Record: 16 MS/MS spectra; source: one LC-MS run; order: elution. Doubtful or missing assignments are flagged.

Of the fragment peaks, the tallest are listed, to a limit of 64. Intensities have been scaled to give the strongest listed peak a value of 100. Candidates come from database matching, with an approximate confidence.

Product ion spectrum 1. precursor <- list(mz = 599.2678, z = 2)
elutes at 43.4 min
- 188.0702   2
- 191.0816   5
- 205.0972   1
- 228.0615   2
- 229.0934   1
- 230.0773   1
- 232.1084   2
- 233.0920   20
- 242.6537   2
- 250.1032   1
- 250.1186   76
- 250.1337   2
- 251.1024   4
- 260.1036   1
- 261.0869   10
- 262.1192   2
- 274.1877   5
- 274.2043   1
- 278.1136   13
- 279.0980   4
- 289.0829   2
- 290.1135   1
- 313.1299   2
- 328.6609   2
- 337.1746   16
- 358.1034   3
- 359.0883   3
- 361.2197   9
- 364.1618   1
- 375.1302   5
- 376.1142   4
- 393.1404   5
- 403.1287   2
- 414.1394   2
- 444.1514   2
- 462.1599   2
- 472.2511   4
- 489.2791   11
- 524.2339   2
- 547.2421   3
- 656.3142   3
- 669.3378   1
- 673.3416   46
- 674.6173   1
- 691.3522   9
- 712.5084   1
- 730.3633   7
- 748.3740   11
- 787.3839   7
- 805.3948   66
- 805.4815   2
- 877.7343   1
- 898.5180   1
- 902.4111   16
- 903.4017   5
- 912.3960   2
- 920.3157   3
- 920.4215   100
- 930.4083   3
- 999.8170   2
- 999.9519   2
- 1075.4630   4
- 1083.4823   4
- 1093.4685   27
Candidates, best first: unassigned
Measured neutral mass: 1196.521 Da

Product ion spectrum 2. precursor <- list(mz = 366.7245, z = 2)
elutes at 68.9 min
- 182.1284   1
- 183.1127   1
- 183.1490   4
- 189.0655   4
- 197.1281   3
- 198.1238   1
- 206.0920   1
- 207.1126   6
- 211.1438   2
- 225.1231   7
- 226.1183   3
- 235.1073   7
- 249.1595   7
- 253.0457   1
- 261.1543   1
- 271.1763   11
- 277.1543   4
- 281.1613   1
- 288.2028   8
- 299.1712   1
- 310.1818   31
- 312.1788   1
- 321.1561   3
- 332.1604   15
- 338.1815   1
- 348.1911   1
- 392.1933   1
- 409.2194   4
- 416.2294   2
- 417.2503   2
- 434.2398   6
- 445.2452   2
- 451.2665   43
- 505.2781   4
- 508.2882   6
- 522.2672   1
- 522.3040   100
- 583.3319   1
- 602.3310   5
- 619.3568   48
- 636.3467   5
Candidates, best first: unknown
Measured neutral mass: 731.434 Da

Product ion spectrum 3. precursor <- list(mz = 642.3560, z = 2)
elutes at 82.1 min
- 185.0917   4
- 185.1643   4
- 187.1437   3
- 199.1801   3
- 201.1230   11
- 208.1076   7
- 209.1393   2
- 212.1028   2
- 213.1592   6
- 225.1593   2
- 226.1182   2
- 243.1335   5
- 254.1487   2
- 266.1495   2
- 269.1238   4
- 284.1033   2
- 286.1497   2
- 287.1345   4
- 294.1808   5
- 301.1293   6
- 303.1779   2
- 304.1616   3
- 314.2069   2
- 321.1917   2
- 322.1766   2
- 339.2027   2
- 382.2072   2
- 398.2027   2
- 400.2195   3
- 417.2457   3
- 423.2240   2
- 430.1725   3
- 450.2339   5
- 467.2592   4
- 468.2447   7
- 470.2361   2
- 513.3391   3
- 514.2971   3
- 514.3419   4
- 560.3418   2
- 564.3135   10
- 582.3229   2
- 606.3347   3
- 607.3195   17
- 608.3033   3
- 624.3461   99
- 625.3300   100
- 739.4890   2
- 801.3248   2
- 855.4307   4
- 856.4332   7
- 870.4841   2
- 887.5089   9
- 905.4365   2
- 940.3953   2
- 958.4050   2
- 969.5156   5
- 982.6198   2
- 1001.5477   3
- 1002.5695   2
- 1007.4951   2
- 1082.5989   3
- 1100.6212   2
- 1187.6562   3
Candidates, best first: no reliable match
Measured neutral mass: 1282.697 Da

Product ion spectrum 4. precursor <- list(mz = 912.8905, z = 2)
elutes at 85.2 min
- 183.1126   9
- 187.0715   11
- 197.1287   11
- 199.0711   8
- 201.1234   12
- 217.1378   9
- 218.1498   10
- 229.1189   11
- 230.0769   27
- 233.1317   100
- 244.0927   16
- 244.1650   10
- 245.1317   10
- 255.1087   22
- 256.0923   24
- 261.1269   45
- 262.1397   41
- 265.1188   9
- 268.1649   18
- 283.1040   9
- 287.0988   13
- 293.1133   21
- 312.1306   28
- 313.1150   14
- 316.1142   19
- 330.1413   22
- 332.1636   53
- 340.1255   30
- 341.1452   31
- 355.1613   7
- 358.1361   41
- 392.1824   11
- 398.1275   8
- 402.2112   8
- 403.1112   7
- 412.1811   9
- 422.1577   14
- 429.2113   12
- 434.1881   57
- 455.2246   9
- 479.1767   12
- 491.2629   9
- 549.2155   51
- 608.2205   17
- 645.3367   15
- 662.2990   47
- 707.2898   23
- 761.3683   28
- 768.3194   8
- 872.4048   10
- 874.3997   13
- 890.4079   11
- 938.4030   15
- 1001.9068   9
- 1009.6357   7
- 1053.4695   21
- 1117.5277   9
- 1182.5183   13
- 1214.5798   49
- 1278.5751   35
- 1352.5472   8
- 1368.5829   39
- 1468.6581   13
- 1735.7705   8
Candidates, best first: no peptide assigned
Measured neutral mass: 1823.766 Da

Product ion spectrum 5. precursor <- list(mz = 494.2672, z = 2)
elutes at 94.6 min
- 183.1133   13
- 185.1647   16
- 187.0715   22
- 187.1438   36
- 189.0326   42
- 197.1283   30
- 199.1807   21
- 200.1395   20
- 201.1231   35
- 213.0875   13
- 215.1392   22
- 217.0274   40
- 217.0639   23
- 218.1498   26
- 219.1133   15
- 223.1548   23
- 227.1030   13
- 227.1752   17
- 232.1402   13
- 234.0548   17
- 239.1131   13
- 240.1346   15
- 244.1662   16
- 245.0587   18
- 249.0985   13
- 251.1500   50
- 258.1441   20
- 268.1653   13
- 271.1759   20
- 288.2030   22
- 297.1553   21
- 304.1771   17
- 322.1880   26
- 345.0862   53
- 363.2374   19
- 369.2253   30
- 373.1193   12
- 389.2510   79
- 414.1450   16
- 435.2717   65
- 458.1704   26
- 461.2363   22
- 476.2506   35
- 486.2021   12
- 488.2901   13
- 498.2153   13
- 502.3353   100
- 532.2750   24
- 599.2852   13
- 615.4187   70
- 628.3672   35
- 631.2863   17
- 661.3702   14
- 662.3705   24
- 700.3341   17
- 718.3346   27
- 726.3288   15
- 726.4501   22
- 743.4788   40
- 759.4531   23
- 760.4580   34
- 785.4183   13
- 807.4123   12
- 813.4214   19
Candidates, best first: no reliable match
Measured neutral mass: 986.520 Da
A peptide near this m/z would explain some peaks: HLALPEVGEAGQEK/3 at m/z 493.26, with b2 251.1500, b3 322.1880, b4 435.2717, y4 461.2363, y5 532.2750, b6 661.3702, y7 718.3346

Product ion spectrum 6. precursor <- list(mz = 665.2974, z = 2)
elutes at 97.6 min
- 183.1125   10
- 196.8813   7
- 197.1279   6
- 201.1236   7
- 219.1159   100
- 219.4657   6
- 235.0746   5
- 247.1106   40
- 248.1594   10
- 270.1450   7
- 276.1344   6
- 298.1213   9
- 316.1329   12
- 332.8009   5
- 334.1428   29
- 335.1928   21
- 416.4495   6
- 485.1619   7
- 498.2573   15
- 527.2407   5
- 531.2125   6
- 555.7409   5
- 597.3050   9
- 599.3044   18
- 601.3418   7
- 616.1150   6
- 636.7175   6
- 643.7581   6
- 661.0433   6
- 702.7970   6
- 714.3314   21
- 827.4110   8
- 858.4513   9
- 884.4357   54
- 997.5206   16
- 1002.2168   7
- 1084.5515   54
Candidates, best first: no peptide assigned
Measured neutral mass: 1328.580 Da
A peptide near this m/z would explain some peaks: M[+15.9949]VSLGIDTYSTK/2 at m/z 665.83, with b2 247.1106, y2 248.1594, b3 334.1428, y3 335.1928, y4 498.2573, y5 599.3044, y6 714.3314, y7 827.4110, y8 884.4357, y9 997.5206, y10 1084.5515

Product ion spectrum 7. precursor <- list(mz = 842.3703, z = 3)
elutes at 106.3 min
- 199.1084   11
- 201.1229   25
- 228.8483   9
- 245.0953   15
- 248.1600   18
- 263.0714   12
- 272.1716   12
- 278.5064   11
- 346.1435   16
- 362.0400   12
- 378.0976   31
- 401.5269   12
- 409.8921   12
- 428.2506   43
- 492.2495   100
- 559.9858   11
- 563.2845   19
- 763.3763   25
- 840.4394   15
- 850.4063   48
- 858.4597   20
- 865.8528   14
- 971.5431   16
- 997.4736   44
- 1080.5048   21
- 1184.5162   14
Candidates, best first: unidentified
Measured neutral mass: 2524.089 Da

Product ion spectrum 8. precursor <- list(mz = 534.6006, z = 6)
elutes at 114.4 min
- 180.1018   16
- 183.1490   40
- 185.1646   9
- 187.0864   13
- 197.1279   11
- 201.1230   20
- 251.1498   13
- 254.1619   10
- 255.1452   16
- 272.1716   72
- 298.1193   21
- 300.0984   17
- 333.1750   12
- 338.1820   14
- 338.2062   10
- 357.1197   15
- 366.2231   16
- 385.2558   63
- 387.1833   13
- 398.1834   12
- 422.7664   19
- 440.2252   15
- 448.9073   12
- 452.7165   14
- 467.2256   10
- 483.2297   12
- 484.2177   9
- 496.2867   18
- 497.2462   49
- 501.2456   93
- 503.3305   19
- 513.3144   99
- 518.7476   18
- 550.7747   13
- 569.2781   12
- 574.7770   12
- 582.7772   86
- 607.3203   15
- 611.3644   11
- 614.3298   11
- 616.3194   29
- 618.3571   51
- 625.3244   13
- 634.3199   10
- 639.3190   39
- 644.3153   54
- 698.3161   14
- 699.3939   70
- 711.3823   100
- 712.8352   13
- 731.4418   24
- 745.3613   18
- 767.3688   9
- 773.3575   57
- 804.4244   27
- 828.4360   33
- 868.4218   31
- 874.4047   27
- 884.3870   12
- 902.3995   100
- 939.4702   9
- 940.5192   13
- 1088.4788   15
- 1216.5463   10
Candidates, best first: unidentified
Measured neutral mass: 3201.560 Da
A peptide near this m/z would explain some peaks: RPGEGFEEWQIPR/3 at m/z 534.27, with b2 254.1619, y2 272.1716, y3 385.2558, b4 440.2252, b5 497.2462, y4 513.3144, b6 644.3153, y5 699.3939, b7 773.3575, y6 828.4360, b8 902.3995, b9 1088.4788, b10 1216.5463

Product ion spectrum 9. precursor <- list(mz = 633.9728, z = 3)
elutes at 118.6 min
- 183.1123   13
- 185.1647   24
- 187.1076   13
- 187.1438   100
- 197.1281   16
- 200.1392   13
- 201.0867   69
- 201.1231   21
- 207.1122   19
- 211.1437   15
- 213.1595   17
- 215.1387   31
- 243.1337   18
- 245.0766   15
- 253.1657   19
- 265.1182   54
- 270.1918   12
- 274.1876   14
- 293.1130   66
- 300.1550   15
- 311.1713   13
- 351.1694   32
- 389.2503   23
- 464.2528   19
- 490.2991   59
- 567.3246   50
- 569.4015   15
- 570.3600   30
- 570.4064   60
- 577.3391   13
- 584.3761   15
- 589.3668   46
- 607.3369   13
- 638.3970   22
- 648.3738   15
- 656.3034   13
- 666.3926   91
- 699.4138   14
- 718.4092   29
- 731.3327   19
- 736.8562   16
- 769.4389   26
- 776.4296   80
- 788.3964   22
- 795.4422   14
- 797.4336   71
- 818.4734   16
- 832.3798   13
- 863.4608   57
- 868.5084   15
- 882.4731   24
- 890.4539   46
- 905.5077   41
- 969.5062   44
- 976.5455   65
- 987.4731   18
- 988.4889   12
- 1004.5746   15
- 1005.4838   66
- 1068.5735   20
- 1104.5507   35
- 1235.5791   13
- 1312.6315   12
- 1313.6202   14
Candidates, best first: unknown
Measured neutral mass: 1898.897 Da

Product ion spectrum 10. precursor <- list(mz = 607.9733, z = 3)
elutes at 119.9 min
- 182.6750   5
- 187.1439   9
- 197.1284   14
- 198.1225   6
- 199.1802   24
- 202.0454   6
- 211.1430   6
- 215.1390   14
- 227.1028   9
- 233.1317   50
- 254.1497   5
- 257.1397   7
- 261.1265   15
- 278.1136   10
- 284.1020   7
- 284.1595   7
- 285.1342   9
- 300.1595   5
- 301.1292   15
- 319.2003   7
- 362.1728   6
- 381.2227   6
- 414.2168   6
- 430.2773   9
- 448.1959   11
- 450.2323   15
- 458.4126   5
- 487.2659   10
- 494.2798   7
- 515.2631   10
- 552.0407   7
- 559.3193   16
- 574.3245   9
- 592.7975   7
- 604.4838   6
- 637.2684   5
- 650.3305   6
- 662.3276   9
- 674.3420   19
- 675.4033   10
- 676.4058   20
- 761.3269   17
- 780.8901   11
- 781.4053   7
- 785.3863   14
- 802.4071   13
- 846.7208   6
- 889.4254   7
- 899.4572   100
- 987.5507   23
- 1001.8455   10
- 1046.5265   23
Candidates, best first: no reliable match
Measured neutral mass: 1820.898 Da
A peptide near this m/z would explain some peaks: M[+15.9949]LTIYHFPQDEAALR/3 at m/z 607.64, with b2 261.1265, b3 362.1728, y4 430.2773, y5 559.3193, y6 674.3420, y7 802.4071, y8 899.4572, y9 1046.5265

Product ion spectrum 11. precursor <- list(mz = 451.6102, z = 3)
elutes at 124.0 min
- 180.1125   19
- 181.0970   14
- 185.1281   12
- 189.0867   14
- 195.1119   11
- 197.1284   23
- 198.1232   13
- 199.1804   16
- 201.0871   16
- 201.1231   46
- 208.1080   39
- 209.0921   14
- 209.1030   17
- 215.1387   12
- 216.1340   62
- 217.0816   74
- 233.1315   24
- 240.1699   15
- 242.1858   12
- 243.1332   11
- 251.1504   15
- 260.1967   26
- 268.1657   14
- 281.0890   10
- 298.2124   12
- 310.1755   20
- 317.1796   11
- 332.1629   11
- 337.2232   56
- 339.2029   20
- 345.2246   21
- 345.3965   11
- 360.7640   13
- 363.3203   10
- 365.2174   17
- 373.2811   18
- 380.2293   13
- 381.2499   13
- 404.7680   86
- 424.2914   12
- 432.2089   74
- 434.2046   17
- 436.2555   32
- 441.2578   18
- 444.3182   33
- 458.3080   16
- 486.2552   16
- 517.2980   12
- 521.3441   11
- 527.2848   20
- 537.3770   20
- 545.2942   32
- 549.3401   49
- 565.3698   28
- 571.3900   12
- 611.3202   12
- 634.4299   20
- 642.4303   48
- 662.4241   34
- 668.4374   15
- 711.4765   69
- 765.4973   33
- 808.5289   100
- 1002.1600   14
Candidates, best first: no reliable match
Measured neutral mass: 1351.809 Da

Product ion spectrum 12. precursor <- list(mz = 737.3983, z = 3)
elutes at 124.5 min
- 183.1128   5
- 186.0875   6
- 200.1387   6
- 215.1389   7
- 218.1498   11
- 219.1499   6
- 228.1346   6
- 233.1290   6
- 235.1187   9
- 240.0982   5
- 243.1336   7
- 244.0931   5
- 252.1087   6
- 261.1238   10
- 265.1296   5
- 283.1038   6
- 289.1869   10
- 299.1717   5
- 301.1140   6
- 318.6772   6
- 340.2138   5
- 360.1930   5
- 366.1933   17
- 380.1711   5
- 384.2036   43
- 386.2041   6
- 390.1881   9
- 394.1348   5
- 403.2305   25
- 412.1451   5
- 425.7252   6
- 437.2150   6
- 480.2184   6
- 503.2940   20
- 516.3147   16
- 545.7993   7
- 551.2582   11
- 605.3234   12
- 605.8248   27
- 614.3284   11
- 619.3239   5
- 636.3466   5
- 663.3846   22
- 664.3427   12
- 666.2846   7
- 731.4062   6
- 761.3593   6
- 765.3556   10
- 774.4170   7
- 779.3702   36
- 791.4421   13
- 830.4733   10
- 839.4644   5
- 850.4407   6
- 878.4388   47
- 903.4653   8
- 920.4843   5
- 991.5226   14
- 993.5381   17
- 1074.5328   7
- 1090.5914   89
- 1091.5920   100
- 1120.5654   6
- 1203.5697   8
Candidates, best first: no confident match
Measured neutral mass: 2209.173 Da
A peptide near this m/z would explain some peaks: LGEHNIDVLEGNEQFINAAK/3 at m/z 737.71, with y2 218.1498, y3 289.1869, y4 403.2305, b4 437.2150, y5 516.3147, b5 551.2582, y6 663.3846, b6 664.3427, b7 779.3702, y7 791.4421, b8 878.4388, y8 920.4843, b9 991.5226, b10 1120.5654

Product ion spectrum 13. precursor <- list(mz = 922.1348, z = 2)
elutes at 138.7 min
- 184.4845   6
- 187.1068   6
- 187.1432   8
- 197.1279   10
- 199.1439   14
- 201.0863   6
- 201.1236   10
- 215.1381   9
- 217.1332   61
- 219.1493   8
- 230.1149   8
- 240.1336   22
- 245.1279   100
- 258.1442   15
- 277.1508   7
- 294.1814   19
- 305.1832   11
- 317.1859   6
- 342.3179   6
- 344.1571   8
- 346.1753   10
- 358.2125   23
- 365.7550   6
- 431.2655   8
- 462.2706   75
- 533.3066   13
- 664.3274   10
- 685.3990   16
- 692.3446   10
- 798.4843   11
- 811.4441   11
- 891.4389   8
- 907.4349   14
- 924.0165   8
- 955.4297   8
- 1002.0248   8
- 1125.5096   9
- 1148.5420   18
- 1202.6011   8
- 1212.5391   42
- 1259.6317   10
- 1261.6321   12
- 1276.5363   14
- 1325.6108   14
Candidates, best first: unidentified
Measured neutral mass: 1842.255 Da

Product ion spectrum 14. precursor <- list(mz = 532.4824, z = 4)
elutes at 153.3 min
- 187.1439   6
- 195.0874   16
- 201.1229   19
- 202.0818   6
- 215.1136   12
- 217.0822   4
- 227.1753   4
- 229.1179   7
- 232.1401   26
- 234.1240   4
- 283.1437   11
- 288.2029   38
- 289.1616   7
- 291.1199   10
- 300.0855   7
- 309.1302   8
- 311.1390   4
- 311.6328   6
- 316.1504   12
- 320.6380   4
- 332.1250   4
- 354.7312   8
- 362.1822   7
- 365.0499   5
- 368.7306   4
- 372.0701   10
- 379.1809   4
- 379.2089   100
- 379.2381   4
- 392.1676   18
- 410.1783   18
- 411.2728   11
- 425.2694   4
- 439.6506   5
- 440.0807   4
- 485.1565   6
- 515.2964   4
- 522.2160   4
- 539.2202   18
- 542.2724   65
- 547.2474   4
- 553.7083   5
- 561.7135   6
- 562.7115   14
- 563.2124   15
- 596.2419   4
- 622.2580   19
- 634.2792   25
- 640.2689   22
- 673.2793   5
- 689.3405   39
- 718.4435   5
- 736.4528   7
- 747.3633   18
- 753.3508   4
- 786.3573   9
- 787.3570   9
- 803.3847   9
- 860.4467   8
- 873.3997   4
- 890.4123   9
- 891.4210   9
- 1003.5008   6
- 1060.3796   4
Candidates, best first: none found
Measured neutral mass: 2125.900 Da

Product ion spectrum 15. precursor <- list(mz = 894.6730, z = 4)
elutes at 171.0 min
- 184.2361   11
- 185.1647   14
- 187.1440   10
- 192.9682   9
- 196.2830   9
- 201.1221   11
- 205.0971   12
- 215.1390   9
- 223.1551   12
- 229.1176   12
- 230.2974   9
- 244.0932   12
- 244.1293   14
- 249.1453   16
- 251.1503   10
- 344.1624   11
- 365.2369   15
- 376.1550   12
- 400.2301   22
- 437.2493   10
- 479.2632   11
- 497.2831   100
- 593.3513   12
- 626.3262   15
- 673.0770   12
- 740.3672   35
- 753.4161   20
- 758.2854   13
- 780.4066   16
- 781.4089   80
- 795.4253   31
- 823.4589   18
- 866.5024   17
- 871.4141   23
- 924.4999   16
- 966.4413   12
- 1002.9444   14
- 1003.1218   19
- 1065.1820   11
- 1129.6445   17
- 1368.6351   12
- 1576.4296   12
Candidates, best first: none found
Measured neutral mass: 3574.663 Da

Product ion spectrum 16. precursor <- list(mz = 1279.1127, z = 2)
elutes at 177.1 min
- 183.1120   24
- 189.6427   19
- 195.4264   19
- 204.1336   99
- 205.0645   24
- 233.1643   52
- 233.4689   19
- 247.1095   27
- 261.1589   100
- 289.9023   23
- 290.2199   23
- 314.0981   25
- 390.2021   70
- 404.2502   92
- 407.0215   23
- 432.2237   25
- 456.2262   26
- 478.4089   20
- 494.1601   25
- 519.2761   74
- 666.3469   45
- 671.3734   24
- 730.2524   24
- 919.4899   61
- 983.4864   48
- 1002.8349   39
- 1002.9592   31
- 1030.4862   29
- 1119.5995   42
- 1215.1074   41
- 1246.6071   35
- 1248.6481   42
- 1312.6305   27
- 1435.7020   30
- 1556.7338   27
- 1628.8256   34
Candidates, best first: none found
Measured neutral mass: 2556.211 Da

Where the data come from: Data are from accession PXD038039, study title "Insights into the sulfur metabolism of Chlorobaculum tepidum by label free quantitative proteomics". The sample was taken from Chlorobaculum tepidum TLS. Sample details: material: whole cell lysate; time: 20 hours post incubation. Digestion: trypsin. Peptides were fragmented with HCD.